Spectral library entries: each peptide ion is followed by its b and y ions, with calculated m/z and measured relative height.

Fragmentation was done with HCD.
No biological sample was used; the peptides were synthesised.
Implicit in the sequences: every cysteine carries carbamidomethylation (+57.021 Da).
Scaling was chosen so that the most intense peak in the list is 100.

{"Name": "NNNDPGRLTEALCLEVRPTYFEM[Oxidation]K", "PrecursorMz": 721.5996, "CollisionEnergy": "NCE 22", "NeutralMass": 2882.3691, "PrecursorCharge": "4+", "peak_mz": [147.113, 229.093, 294.148, 343.136, 458.163, 491.739, 530.255, 544.266, 556.260, 567.949, 591.779, 593.800, 648.321, 658.321, 668.325, 714.863, 728.336, 794.879, 809.412, 847.754, 851.421, 881.422, 885.768, 886.939, 951.460, 976.984], "height": [5, 40, 5, 6, 26, 13, 11, 5, 11, 4, 15, 18, 9, 20, 7, 21, 6, 57, 100, 32, 27, 11, 60, 17, 30, 15], "assignment": ["y_1", "b_2", "y_2", "b_3", "b_4", "b_9++", "y_12+++", "y_8++", "b_10++", "y_13+++", "b_11++", "y_9++", "b_12++", "y_10++", "y_16+++", "y_11++", "b_13++", "y_12++", "y_20+++", "y_21+++", "y_13++", "b_8", "y_22+++", "y_14++", "y_15++", "b_17++"]}

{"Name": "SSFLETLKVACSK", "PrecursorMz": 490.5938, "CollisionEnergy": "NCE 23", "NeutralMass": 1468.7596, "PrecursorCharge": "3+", "peak_mz": [147.113, 175.071, 234.145, 282.644, 322.140, 346.692, 394.175, 403.234, 435.224, 453.750, 453.758, 465.213, 518.279, 564.281, 574.821, 648.355, 691.871, 692.376, 805.460, 906.493, 906.508, 1035.550], "height": [1, 16, 1, 1, 2, 1, 1, 1, 1, 3, 3, 1, 12, 3, 32, 100, 18, 12, 1, 1, 1, 1], "assignment": ["y_1", "b_2", "y_2", "y_5++", "b_3", "y_6++", "y_3", "y_7++", "b_4", "b_8++", "y_8++", "y_4", "y_9++", "y_5", "y_10++", "y_11++", "y_12++", "y_6", "y_7", "b_8", "y_8", "y_9"]}

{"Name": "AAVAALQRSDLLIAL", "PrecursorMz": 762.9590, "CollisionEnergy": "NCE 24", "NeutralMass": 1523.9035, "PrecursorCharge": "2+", "peak_mz": [132.102, 143.081, 203.139, 242.150, 313.187, 316.223, 384.224, 391.238, 429.307, 492.267, 497.308, 542.391, 548.809, 605.351, 625.367, 661.893, 697.412, 744.450, 781.468, 868.500, 900.551, 983.527, 1028.610, 1096.611, 1141.694, 1209.695, 1212.731, 1283.768, 1322.779, 1393.816], "height": [4, 1, 21, 7, 6, 16, 6, 1, 5, 16, 5, 1, 87, 100, 2, 33, 14, 1, 4, 2, 2, 12, 3, 38, 3, 67, 2, 2, 12, 1], "assignment": ["y_1", "b_2", "y_2", "b_3", "b_4", "y_3", "b_5", "b_8++", "y_4", "b_10++", "b_6", "y_5", "b_11++", "b_12++", "b_7", "b_13++", "b_14++", "y_7", "b_8", "b_9", "y_8", "b_10", "y_9", "b_11", "y_10", "b_12", "y_11", "y_12", "b_13", "b_14"]}